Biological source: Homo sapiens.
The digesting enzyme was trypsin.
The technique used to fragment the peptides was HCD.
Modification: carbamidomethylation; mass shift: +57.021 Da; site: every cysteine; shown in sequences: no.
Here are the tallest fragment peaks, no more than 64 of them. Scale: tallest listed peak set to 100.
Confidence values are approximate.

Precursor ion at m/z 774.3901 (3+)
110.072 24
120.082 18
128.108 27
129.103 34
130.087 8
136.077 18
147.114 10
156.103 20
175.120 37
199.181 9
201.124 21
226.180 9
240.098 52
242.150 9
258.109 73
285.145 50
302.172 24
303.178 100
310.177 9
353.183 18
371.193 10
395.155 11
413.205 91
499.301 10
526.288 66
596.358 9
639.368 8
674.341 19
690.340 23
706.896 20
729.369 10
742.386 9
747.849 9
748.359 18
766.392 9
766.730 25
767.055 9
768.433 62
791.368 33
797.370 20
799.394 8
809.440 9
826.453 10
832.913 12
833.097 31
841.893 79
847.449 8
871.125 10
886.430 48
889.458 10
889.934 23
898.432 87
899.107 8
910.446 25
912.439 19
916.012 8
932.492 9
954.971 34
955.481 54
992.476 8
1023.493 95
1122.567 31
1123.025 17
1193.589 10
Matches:
1. (ac)-IEQLLTSDWAVHIPEEDQR	0.99
Modifications: acetylation on the N-terminus; Chemical formula: C102H157N27O35; Mass error: +6.4 ppm; Cleavages seen: 14 of 18; Protein's organism: Homo sapiens; Neutral mass: 2320.148 Da; Residues whose order the peaks leave open: I13-D17
Annotated peaks:
175.120 → y1
303.178 → y2
886.430 → y7
1023.493 → y8
1122.567 → y9
1193.589 → y10
690.340 → y11^2+
747.849 → y12^2+
791.368 → y13^2+
841.893 → y14^2+
898.432 → y15^2+
954.971 → y16^2+
156.103 → b1
285.145 → b2
413.205 → b3
526.288 → b4
639.368 → b5
889.934 → y15-17^2+
809.440 → b7-18
766.392 → b13-17^2+
128.108 → a1
240.098 → int(EQ-18)
242.150 → int(QL)
258.109 → int(EQ)
302.172 → int(LTS)
353.183 → int(EQL-18)
371.193 → int(EQL)
110.072 → imm H
955.481 → y16^2+ iso1